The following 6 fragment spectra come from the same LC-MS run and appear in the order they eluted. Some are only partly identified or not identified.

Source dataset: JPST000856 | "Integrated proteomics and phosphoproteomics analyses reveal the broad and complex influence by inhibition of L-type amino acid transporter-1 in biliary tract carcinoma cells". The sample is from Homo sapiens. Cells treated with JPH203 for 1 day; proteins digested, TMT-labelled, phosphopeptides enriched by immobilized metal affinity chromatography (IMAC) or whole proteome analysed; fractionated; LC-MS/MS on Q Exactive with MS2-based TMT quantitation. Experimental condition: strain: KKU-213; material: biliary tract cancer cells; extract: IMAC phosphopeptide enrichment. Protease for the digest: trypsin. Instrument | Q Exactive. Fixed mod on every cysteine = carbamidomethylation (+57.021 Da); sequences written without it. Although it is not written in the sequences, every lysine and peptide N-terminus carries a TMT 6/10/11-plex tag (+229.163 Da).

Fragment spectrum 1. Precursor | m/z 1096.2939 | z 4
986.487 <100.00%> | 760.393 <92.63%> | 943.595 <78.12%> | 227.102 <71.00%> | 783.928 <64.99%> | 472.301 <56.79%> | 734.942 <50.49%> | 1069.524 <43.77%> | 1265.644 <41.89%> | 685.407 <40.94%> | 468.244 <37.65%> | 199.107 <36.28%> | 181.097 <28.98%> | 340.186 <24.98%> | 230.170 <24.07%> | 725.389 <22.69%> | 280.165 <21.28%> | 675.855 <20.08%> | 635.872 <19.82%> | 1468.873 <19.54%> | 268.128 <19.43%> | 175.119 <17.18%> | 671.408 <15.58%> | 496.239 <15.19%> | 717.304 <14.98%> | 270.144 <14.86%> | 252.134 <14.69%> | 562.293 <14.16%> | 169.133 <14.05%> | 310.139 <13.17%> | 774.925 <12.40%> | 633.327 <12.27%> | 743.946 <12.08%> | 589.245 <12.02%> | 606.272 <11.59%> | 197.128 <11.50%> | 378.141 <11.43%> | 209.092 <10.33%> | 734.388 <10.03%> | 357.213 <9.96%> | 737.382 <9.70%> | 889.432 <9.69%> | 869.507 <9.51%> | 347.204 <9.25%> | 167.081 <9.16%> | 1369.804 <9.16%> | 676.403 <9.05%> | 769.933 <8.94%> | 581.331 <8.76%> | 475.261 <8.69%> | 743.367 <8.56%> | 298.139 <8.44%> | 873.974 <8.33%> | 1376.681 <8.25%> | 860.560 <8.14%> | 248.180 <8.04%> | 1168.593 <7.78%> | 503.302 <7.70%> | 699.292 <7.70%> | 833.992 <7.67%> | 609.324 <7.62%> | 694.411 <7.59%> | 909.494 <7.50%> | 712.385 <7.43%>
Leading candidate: SSVKT[Phospho]PETVVPTAPELQPSTSTDQPVT[Phospho]PEPTSQATR, almost certain, 98%
Theoretical neutral mass: 4381.1385 Da | Cleavages seen: 11 of 35
Ions assigned:
175.119 → y1+
347.204 → y3+
475.261 → y4+
562.293 → y5+
760.393 → y7+
889.432 → y8+
986.487 → y9+
503.302 → b3+
860.560 → b4+
734.388 → b9++
783.928 → b10++
743.367 → y7-NH3+
1069.524 → y10-H3PO4+
1168.593 → y11-H3PO4+
1265.644 → y12-H3PO4+
633.327 → y12-H3PO4++
943.595 → b5-H3PO4+
472.301 → b5-H3PO4++
635.872 → b8-H3PO4++
675.855 → b8-H2O++
1369.804 → b9-H3PO4+
685.407 → b9-H3PO4++
725.389 → b9-H2O++
1468.873 → b10-H3PO4+
734.942 → b10-H3PO4++
774.925 → b10-H2O++
833.992 → b12-H3PO4++
873.974 → b12-H2O++
869.507 → b13-H3PO4++
909.494 → b13-H2O++
169.133 → internal-VP-CO
181.097 → internal-PT-H2O
197.128 → internal-VP
199.107 → internal-PT
209.092 → internal-PE-H2O
227.102 → internal-PE
252.134 → internal-PTA-H2O
270.144 → internal-PTA
298.139 → internal-APE
340.186 → internal-PEL
378.141 → internal-PVT[Phospho]
468.244 → internal-PELQ
496.239 → internal-PTAPE
589.245 → internal-PSTSTD
609.324 → internal-PTAPEL
230.170 → intact tag

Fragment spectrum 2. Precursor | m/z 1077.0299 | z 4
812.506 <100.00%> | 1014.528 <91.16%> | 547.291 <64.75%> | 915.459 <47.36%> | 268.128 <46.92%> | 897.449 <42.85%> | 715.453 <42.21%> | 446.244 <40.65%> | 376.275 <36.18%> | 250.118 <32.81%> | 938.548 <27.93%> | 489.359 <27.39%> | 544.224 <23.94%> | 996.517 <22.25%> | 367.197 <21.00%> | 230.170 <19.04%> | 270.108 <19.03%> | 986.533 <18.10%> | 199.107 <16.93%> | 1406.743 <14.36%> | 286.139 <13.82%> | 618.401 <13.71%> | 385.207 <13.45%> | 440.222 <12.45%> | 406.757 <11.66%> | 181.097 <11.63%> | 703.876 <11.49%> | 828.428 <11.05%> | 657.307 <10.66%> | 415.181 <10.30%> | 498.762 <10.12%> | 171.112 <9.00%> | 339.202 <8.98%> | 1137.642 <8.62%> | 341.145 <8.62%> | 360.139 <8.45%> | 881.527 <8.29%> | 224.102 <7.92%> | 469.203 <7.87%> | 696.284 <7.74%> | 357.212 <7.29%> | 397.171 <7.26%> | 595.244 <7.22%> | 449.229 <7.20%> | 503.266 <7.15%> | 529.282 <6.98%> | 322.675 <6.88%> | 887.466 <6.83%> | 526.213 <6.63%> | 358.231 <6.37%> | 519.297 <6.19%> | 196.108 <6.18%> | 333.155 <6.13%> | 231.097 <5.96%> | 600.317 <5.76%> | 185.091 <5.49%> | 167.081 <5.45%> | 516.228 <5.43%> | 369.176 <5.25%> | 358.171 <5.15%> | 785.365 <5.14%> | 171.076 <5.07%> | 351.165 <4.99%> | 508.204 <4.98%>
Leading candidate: TDTPPSSVPTSVISTPSTEEIQSETPGDAQGS[Phospho]PPELK, highly likely, 90%
Theoretical neutral mass: 4304.0878 Da | Cleavages seen: 10 of 36 | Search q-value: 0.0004
Ions assigned:
376.275 → y1+
489.359 → y2+
618.401 → y3+
715.453 → y4+
358.231 → y4++
812.506 → y5+
406.757 → y5++
446.244 → b2+
547.291 → b3+
828.428 → b6+
915.459 → b7+
1014.528 → b8+
881.527 → y6-H3PO4+
938.548 → y7-H3PO4+
1137.642 → y9-H3PO4+
1406.743 → y12-H3PO4+
703.876 → y12-H3PO4++
529.282 → b3-H2O+
897.449 → b7-H2O+
996.517 → b8-H2O+
519.297 → a3+
887.466 → a7+
986.533 → a8+
167.081 → internal-PS-H2O
171.112 → internal-TP-CO
181.097 → internal-TP-H2O
185.091 → internal-PS
199.107 → internal-TP
231.097 → internal-TE
268.128 → internal-PTS-H2O
270.108 → internal-PGD
286.139 → internal-PTS
341.145 → internal-PGDA
360.139 → internal-TEE
369.176 → internal-PPSS
385.207 → internal-SVPT
415.181 → internal-PSTE
469.203 → internal-PGDAQ
544.224 → internal-PSTEE
657.307 → internal-PSTEEI
230.170 → intact tag

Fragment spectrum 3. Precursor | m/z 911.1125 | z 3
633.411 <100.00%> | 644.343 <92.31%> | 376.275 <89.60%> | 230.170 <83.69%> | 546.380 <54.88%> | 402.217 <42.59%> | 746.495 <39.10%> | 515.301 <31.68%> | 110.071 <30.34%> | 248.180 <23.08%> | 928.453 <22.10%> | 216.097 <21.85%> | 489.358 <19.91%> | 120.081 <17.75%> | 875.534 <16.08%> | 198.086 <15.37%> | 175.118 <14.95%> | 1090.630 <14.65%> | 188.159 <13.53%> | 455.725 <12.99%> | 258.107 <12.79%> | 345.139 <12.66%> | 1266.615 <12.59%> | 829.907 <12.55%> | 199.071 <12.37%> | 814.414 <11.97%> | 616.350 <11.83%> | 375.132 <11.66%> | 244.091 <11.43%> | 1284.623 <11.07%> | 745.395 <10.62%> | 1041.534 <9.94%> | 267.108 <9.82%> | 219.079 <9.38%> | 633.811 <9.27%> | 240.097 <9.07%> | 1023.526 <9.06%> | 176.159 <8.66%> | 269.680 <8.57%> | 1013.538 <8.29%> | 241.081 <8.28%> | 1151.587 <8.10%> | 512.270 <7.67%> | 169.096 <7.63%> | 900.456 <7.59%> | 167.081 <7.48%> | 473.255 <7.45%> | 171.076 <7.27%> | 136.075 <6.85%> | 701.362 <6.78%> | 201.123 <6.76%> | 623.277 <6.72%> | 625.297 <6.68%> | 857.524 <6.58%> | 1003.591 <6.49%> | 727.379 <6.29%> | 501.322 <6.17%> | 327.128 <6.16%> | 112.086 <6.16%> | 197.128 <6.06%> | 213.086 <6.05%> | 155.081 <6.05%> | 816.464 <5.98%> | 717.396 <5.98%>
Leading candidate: GDLETS[Phospho]NLQDMQSQEISGLK, highly likely, 95%
Theoretical neutral mass: 2730.3189 Da | Cleavages seen: 12 of 19
Ions assigned:
376.275 → y1+
489.358 → y2+
546.380 → y3+
633.411 → y4+
746.495 → y5+
875.534 → y6+
1003.591 → y7+
1090.630 → y8+
402.217 → b2+
515.301 → b3+
644.343 → b4+
745.395 → b5+
857.524 → y6-H2O+
727.379 → b5-H2O+
814.414 → b6-H3PO4+
928.453 → b7-H3PO4+
1041.534 → b8-H3PO4+
1284.623 → b10-H3PO4+
616.350 → a4+
717.396 → a5+
198.086 → internal-QS-H2O
201.123 → internal-IS
216.097 → internal-QS
240.097 → internal-QE-H2O
244.091 → internal-QD
258.107 → internal-QE
327.128 → internal-SQE-H2O
345.139 → internal-SQE
375.132 → internal-QDM
230.170 → intact tag

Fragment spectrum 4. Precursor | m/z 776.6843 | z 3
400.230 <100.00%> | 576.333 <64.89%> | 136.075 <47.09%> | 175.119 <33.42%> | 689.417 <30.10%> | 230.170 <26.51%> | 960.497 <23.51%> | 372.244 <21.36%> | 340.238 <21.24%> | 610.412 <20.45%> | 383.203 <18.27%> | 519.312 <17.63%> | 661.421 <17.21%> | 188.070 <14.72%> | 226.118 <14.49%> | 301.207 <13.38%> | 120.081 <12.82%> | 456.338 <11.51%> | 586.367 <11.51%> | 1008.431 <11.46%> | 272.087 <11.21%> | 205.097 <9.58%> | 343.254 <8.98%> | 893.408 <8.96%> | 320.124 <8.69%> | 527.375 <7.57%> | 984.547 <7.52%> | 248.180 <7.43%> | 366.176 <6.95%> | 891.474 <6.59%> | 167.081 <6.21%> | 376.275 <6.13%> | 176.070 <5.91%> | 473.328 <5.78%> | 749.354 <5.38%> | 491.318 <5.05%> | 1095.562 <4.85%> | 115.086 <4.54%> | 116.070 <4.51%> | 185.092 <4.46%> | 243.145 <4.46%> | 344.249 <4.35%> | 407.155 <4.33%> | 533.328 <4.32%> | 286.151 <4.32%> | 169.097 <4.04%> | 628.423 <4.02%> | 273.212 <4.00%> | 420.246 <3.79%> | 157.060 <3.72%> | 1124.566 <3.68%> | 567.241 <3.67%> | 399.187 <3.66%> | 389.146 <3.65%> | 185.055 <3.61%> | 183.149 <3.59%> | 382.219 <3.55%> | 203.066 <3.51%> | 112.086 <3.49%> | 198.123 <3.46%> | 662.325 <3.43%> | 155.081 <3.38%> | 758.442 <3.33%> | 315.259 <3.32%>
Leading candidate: AAFGISDS[Phospho]YVDGSSFDPQR, about even, 60%; or AAFGISDSY[Phospho]VDGSSFDPQR, less likely, 35%
The fragments leave the site open.
Ions assigned (first sequence):
175.119 → y1+
400.230 → y3+
662.325 → y5+
749.354 → y6+
893.408 → y8+
1008.431 → y9+
301.207 → b1+
372.244 → b2+
519.312 → b3+
576.333 → b4+
689.417 → b5+
891.474 → b7+
286.151 → y2-NH3+
382.219 → y3-H2O+
383.203 → y3-NH3+
366.176 → y6-H2O++
758.442 → b6-H2O+
960.497 → b8-H3PO4+
273.212 → a1+
344.249 → a2+
491.318 → a3+
661.421 → a5+
185.055 → internal-SD-H2O
198.123 → internal-PQ-CO
203.066 → internal-SD
205.097 → internal-FG
226.118 → internal-PQ
112.086 → Imm-R-NH3
120.081 → Imm-F
136.075 → Imm-Y
230.170 → intact tag

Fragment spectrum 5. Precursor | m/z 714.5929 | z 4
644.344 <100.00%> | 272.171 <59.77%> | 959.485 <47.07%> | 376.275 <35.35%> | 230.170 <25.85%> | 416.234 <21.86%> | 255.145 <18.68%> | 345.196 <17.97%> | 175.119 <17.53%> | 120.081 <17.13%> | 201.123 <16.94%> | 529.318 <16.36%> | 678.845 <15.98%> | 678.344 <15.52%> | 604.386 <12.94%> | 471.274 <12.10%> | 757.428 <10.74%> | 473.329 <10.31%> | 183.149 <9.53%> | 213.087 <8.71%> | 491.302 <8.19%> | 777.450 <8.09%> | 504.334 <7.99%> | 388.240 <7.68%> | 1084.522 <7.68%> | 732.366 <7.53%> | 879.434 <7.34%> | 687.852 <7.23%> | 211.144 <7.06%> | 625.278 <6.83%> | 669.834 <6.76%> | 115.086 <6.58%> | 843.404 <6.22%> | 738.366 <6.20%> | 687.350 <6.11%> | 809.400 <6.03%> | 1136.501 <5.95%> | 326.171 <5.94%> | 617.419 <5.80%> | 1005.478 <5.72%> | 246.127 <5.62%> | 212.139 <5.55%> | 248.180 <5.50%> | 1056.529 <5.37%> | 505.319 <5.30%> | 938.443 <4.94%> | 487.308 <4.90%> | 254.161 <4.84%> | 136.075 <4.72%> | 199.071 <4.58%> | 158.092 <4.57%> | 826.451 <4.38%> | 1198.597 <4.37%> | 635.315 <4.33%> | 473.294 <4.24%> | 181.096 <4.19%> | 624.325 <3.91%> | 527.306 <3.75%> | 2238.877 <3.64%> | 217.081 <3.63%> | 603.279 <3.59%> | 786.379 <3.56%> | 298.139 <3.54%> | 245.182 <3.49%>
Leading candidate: DALDLSDINSEPPRGS[Phospho]FPSFEPR, highly likely, 85%; or DALDLSDINS[Phospho]EPPRGSFPSFEPR, less likely, 10%
The fragments leave the site open.
Theoretical neutral mass: 2854.3378 Da | Cleavages seen: 11 of 22
Ions assigned (first sequence):
175.119 → y1+
272.171 → y2+
635.315 → y5+
732.366 → y6+
879.434 → y7+
345.196 → b1+
416.234 → b2+
529.318 → b3+
644.344 → b4+
757.428 → b5+
959.485 → b7+
158.092 → y1-NH3+
254.161 → y2-H2O+
255.145 → y2-NH3+
1005.478 → y9-H3PO4+
678.344 → y12-H3PO4++
786.379 → y14-H3PO4++
843.404 → y15-H3PO4++
826.451 → b6-H2O+
388.240 → a2+
199.071 → internal-SE-H2O
201.123 → internal-LS
217.081 → internal-SE
120.081 → Imm-F
230.170 → intact tag
678.845 → y12-H3PO4++ isotope

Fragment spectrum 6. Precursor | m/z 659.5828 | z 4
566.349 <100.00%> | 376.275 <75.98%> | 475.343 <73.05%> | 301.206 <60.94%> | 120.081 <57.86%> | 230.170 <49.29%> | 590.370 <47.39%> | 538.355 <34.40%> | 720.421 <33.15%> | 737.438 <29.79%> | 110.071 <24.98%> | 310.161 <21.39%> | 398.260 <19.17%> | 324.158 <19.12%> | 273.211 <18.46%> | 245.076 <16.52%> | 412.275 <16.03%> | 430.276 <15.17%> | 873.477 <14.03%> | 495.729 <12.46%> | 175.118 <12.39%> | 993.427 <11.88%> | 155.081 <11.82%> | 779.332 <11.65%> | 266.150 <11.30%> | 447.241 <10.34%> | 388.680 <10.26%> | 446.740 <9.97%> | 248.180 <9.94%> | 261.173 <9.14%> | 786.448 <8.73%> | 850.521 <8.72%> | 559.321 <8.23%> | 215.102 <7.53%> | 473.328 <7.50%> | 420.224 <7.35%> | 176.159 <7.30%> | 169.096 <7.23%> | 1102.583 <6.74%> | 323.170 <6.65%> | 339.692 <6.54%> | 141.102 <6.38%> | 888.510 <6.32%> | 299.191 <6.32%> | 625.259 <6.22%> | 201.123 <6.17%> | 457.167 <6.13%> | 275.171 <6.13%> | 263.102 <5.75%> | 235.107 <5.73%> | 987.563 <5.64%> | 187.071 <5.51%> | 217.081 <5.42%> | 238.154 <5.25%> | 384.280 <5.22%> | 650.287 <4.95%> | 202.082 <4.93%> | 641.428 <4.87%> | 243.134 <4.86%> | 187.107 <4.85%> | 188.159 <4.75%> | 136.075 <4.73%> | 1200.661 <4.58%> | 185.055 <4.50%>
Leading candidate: APPAPGPAS[Phospho]GGSGEVDELFDVK, about even, 45%; or APPAPGPASGGS[Phospho]GEVDELFDVK, about even, 40%
The fragments leave the site open.
Ions assigned (first sequence):
376.275 → y1+
475.343 → y2+
590.370 → y3+
737.438 → y4+
850.521 → y5+
301.206 → b1+
398.260 → b2+
566.349 → b4+
720.421 → b6+
888.510 → b8+
273.211 → a1+
538.355 → a4+
141.102 → internal-PA-CO
155.081 → internal-PG
169.096 → internal-PA
187.071 → internal-GE
187.107 → internal-VD-CO
202.082 → internal-GGS
215.102 → internal-VD
217.081 → internal-DE-CO
235.107 → internal-FD-CO
243.134 → internal-EL
245.076 → internal-DE
263.102 → internal-FD
266.150 → internal-PPA
323.170 → internal-PAPG
420.224 → internal-PPAPG
120.081 → Imm-F
230.170 → intact tag